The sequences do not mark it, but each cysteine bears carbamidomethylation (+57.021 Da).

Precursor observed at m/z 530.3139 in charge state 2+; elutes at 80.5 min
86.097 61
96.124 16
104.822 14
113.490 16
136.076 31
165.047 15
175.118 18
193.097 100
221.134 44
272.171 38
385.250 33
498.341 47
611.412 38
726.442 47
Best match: GYLDLLIPR
Assignment confidence: very strong
Formula: C50H82N12O13 | Backbone bonds with an ion: 6 of 8 | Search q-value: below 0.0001 | Protein: Gamma-glutamyl phosphate reductase (proA, Q04KZ2) | Protein positions: 193-201 | Observed mass: 1058.613 Da | Stretches of unproven order: G1-L3
Peak identities:
86.097 61 imm L/I
96.124 16 unassigned
104.822 14 unassigned
113.490 16 unassigned
136.076 31 imm Y
165.047 15 unassigned
175.118 18 y1
193.097 100 a2
221.134 44 unassigned
272.171 38 y2
385.250 33 y3
498.341 47 y4
611.412 38 y5
726.442 47 y6

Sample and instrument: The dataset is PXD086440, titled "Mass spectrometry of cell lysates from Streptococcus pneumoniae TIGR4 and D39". The study covers Streptococcus pneumoniae TIGR4 and Streptococcus pneumoniae D39. Proteins were proteolysed with trypsin. For these measurements the instrument was Q Exactive HF.